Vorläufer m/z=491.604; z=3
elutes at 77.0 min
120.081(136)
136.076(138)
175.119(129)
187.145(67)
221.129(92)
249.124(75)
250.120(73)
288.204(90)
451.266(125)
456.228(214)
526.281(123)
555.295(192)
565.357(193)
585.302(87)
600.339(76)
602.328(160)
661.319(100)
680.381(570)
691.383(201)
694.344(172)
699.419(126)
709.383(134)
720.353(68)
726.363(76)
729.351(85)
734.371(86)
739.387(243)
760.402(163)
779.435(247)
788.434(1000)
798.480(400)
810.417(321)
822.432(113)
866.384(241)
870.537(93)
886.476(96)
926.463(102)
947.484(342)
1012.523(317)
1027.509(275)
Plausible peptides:
- ITFVSHPGVMAVSK - 60%
- something unlisted - 40%
What each peak is: {"y(7)": 691.383, "y(8)": 788.434, "y(10)": 1012.523, "b(10)-H2O 2+": 526.281, "a(2)": 187.145, "int PGVMA": 456.228, "int PGVMAV": 555.295, "imm F": 120.081}
Probable co-eluting peptide: NYPDPTEVVHAHGADALR [z=4] - y(1) 175.119, y(2) 288.204, y(6) 602.328, y(7) 739.387, y(8) 810.417, y(9) 947.484

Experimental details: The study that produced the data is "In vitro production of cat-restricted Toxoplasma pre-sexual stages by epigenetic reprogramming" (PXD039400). Species in the dataset: Homo sapiens and Toxoplasma gondii RH. Experimental condition: strain: RH AP2XII-1 mAID / AP2XI-2 mAID; material: infected human foreskin fibroblast cells; genotype: AP2XII-1 and AP2XI-2 conditional double knockdown (auxin-inducible degron); treatment: indole-3-acetic acid (AP2 depletion); time: 48 h; medium: DMEM with 10% fetal bovine serum. Digestion enzyme: trypsin. Instrument = Q Exactive HF.